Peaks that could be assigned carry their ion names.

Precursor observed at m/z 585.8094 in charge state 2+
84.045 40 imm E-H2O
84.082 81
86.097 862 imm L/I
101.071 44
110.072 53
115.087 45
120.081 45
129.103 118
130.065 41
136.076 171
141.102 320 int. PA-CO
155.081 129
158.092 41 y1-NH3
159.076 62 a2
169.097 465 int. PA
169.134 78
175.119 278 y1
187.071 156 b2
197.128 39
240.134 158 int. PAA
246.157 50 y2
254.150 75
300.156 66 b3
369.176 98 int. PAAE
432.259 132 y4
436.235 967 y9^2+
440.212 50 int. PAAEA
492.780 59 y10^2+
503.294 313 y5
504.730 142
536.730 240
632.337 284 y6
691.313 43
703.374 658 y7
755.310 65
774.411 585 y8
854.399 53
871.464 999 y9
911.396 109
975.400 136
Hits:
1. ADLPAAEASVAR, probability 0.99
Modifications: none
Elemental formula: C49H83N15O18
Mass error: +0.2 ppm
Matched intensity: 80%
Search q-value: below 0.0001
From protein: Acetyltransferase, GNAT family (FRAAL6711, Q0RB54)
Position in protein: 19-30
Protein's organism: Frankia alni

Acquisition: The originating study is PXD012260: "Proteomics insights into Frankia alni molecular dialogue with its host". Biological source: Frankia alni ACN14a. Sample conditions: strain: ACN14a. Proteins were cut into peptides with trypsin. Mass spectrometer: Q Exactive.